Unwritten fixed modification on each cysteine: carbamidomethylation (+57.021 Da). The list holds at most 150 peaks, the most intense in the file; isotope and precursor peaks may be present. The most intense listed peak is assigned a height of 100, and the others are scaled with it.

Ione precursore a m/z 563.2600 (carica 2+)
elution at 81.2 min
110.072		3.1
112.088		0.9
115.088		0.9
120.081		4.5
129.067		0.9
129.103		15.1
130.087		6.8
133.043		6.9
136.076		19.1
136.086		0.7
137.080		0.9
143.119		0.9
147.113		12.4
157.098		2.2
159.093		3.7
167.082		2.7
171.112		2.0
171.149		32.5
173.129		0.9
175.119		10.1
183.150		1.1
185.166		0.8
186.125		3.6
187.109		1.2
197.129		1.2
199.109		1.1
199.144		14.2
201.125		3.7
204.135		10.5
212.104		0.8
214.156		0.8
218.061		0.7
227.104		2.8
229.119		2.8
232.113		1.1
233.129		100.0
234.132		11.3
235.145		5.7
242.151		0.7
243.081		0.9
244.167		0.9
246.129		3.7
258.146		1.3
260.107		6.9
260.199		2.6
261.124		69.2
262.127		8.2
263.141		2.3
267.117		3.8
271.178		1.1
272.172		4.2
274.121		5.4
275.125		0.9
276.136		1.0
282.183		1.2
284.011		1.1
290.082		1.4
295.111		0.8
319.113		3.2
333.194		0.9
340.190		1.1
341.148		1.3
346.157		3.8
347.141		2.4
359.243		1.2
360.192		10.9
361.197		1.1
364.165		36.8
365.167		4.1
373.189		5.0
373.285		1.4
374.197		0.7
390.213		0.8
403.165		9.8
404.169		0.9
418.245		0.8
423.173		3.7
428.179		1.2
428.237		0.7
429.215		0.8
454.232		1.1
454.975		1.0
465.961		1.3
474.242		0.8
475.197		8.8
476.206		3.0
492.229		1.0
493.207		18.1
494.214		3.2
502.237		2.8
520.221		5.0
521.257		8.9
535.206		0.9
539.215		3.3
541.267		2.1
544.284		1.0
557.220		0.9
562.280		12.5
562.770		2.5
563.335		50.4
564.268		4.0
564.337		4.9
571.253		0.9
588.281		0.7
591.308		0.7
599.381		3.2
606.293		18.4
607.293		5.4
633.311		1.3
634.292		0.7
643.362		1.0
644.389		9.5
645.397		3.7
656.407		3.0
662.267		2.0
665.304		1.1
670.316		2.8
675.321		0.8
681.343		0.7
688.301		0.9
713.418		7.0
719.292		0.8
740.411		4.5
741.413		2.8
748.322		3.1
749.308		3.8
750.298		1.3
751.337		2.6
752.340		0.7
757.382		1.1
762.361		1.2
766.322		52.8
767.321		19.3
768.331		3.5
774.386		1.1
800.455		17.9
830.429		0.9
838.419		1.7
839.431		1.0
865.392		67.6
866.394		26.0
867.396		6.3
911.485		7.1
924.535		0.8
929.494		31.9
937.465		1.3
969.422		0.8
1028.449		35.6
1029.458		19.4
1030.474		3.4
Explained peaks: y1-H2O+ at 129.103, y1-NH3+ at 130.087, Imm-C(cam) at 133.043, Imm-Y at 136.076, Imm-Y isotope at 137.080, y1+ at 147.113, y2-H2O+ at 186.125, y2-NH3+ at 187.109, y2+ at 204.135, internal-CG at 218.061, internal-VC-CO at 232.113, a2+ at 233.129, a2+ isotope at 234.132, internal-YV-CO at 235.145, internal-CI-CO at 246.129, internal-VC at 260.107, b2+ at 261.124, b2+ isotope at 262.127, internal-YV at 263.141, internal-CI at 274.121, internal-CI isotope at 275.125, internal-Q(deam)C at 290.082, y3-H2O+ at 346.157, y3-NH3+ at 347.141, b3+ at 360.192, b3+ isotope at 361.197, y3+ at 364.165, y3+ isotope at 365.167, internal-VCI at 373.189, internal-CIQ(deam) at 403.165, internal-CIQ(deam) isotope at 404.169, internal-YVC at 423.173, y4-H2O+ at 475.197, a4+ at 492.229, y4+ at 493.207, y4+ isotope at 494.214, internal-VCIQ(deam) at 502.237, b4+ at 520.221, y5+ at 606.293, y5+ isotope at 607.293, b5+ at 633.311, y6+ at 766.322, y6+ isotope at 767.321, y7+ at 865.392, y7+ isotope at 866.394, y7+ 2nd isotope at 867.396, y8+ at 1028.449, y8+ isotope at 1029.458
Interpretation: PYVCIQ(deam)CGK [0.75]; else PYVCLECGK [0.25]
Precursor neutral mass: 1124.505 Da

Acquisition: Species: Homo sapiens. Conditions of this sample: strain: HEK293T; material: cells; method: Q Exactive, data-dependent MS/MS. Cleaved with trypsin. Tandem mass spectra were obtained by HCD.